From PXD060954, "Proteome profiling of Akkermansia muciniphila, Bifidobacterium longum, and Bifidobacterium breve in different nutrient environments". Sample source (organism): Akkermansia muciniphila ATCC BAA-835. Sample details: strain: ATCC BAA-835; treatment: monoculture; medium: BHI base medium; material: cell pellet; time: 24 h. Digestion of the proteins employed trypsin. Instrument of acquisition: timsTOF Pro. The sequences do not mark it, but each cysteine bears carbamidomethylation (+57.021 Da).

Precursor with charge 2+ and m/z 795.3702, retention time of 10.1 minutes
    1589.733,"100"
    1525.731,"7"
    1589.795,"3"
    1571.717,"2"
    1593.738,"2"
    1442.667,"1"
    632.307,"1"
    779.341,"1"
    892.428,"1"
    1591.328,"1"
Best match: FKGDSYIM[Oxidation]GSAANGR
Probability correct: 0.90
Other candidates: none
Elemental formula: C67H104N20O23S
Explained intensity: 88%
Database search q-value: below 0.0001
From protein: Outer membrane autotransporter barrel domain protein (Amuc_0687, B2UPY9)
Location: 870-884
Taxon: Akkermansia muciniphila
Identified fragments: 632.307 (y7) | 779.341 (y8) | 892.428 (y9) | 1442.667 (y14) | 1589.733 (prec)